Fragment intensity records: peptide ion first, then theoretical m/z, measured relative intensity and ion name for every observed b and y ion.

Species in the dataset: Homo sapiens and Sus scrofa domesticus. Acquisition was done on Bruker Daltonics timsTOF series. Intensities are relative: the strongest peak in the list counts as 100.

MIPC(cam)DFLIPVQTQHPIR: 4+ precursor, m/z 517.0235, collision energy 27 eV
385.256 43 y3
440.243 59 y7 2+
489.778 38 y8 2+
522.315 7 y4
538.304 100 y9 2+
650.373 40 y5
651.388 51 y11 2+
751.421 35 y6
764.311 64 b6
862.451 41 y14 2+
877.395 41 b7
879.480 87 y7
978.548 15 y8
1075.601 15 y9

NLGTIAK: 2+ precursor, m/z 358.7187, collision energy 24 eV
218.150 69 y2
331.234 57 y3
432.282 41 y4
489.303 100 y5
602.387 76 y6

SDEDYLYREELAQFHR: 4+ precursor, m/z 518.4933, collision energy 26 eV
447.136 19 b4
450.738 53 y7 2+
459.246 46 y3
586.249 65 b9 2+
587.305 63 y4
593.310 100 y9 2+
658.342 40 y5
674.841 69 y10 2+
707.312 85 b11 2+
731.383 56 y11 2+
771.426 11 y6
812.915 62 y12 2+
870.429 89 y13 2+

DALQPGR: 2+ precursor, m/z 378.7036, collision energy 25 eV
232.140 16 y2
300.155 23 b3
329.193 100 y3
457.252 33 y4
570.336 48 y5

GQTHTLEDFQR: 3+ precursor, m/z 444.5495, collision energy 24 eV
303.178 100 y2
450.246 45 y3
523.257 67 y8 2+
525.242 44 b5
565.273 85 y4
573.781 33 y9 2+
638.326 23 b6
694.315 47 y5
767.368 73 b7
807.400 73 y6
882.395 23 b8
908.447 51 y7

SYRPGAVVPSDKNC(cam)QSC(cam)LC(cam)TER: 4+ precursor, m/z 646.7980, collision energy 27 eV
252.632 8 b4 2+
366.195 100 b7 2+
415.730 76 b8 2+
565.240 58 y4
632.315 55 b6
731.383 62 b7
785.824 61 y12 2+
830.399 8 b15 2+
830.452 72 b8
838.355 22 y6
877.866 96 y14 2+
925.387 50 y7
927.401 50 y15 2+

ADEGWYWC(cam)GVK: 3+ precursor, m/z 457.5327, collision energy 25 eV
303.203 47 y3
463.233 100 y4
559.215 24 b5
649.313 35 y5
722.278 37 b6
812.376 53 y6
908.357 35 b7
998.455 17 y7

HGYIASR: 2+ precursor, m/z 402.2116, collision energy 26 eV
195.088 37 b2
262.151 31 y2
333.188 24 y3
358.151 34 b3
446.272 41 y4
471.235 31 b4
542.272 27 b5
609.336 74 y5
666.357 100 y6

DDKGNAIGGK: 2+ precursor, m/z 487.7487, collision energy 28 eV
231.061 47 b2
261.156 41 y3
359.156 27 b3
374.240 36 y4
416.178 33 b4
445.277 31 y5
530.221 30 b5
559.320 32 y6
601.258 4 b6
616.341 100 y7
714.342 16 b7
744.436 40 y8
771.363 22 b8
828.385 19 b9
859.463 23 y9

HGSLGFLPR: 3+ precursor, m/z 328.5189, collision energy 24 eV
195.088 46 b2
272.172 44 y2
282.120 45 b3
385.256 90 y3
395.204 33 b4
395.235 22 y7 2+
452.225 100 b5
532.324 45 y4
589.346 63 y5
599.294 86 b6

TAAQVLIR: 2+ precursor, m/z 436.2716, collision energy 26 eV
288.203 36 y2
372.188 30 b4
401.287 23 y3
471.256 23 b5
500.355 21 y4
628.414 87 y5
699.451 100 y6
770.488 53 y7

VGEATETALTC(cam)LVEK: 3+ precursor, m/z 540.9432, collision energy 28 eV
276.155 46 y2
357.177 75 b4
375.197 45 y6 2+
582.302 100 y10 2+
648.339 29 y5
688.315 33 b7
749.386 31 y6
862.470 42 y7